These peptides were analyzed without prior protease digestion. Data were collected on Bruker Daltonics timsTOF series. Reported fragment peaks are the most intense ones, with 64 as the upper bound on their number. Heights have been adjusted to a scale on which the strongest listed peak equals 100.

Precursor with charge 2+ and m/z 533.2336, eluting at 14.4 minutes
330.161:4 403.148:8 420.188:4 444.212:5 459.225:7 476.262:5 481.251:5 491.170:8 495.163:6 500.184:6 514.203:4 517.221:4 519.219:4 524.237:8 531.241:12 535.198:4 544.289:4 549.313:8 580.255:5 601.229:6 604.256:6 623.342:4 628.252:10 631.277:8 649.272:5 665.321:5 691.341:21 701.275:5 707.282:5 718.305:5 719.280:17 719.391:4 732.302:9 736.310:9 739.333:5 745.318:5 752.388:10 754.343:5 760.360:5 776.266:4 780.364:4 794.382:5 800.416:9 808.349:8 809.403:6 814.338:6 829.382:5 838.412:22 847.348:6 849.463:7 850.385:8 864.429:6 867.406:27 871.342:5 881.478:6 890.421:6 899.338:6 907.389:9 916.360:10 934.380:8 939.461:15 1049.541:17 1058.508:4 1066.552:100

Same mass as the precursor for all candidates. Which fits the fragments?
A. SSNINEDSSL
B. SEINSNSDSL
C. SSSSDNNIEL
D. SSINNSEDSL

Which one? B, SEINSNSDSL.

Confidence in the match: confident, 99%
Ions assigned: 719.280 -> y7-NH3, 531.241 -> b5, 628.252 -> b6-NH3, 916.360 -> b9-H2O, 736.310 -> y7, 732.302 -> b7, 524.237 -> prec-H2O 2+, 934.380 -> b9, 847.348 -> b8, 604.256 -> y6-H2O, 444.212 -> b4, 718.305 -> y7-H2O, 517.221 -> y5-H2O, 330.161 -> b3, 514.203 -> b5-NH3